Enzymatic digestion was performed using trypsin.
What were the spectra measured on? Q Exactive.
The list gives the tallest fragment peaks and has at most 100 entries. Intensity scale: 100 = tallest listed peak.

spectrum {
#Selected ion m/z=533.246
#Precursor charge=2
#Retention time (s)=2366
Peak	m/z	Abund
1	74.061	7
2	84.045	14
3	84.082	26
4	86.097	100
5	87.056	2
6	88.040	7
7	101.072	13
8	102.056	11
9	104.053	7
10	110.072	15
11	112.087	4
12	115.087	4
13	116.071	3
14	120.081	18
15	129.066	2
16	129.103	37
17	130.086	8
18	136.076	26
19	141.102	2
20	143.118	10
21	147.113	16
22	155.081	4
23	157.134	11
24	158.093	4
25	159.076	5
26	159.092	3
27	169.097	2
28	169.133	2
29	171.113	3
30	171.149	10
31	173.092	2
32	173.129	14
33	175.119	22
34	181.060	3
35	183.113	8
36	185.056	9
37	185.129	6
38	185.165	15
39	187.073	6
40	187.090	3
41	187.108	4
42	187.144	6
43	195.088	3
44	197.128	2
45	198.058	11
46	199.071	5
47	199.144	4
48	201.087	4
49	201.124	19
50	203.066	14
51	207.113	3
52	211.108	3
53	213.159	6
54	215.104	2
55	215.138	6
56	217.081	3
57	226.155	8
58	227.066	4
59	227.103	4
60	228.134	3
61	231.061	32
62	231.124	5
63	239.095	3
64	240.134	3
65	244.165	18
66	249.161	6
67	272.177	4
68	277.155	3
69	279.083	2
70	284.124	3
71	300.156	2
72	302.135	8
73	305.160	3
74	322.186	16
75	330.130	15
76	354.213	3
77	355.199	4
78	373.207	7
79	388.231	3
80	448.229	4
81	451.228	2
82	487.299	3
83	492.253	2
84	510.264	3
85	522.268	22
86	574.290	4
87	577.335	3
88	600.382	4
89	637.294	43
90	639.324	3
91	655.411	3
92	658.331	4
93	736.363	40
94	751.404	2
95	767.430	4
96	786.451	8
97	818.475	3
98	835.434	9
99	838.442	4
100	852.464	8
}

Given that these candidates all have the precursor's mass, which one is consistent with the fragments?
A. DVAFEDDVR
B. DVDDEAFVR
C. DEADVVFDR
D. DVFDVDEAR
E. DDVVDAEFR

Answer: E

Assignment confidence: 99%
Peak labels:
- y1, 175.12
- y2, 322.19
- y3, 451.23
- y4, 522.27
- y5, 637.29
- y6, 736.36
- y7, 835.43
- b2, 231.06
- b3, 330.13
- y1-17, 158.09
- y2-17, 305.16
- a1, 88.04
- a2, 203.07
- a3, 302.14
- E-18 immonium, 84.05
- E immonium, 102.06
- R-17 immonium, 112.09
- F immonium, 120.08